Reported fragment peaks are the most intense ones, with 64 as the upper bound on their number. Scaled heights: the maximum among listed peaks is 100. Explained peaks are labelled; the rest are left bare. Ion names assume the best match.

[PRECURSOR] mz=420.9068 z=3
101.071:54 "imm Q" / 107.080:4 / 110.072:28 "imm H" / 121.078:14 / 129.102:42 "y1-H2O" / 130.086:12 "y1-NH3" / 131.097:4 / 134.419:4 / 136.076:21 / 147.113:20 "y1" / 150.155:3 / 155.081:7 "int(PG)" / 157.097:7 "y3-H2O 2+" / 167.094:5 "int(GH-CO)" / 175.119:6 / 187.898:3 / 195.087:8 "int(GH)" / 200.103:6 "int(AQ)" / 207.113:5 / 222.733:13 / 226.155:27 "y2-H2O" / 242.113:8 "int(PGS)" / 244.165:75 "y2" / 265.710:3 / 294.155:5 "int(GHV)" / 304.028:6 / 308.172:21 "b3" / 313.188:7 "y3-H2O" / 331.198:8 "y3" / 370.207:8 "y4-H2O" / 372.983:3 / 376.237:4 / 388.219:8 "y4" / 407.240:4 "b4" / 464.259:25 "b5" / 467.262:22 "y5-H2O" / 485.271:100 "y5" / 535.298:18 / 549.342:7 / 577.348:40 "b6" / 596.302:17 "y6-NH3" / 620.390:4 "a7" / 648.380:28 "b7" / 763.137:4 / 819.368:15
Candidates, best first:
#1 LGHVGLAQPGSPK, probability 0.99
PTMs: none; Formula: C56H93N17O16; Calculated monoisotopic mass: 1259.6986 Da; Precursor mass error: -0.0 ppm; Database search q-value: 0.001; Protein match: Acetylglutamate kinase (argB, P0A6C9); Position in protein: 119-131; Organism: Escherichia coli; Measured neutral mass: 1259.699 Da

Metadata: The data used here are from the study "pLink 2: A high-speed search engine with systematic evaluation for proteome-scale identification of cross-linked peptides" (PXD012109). Source species: Escherichia coli. The sample: material: periplasmic proteins; medium: M9 medium; mixed: unlabeled and 15N-labeled cells; fraction: 7. Peptides were generated by digestion with trypsin. Instrument: Q Exactive (fragmentation by HCD).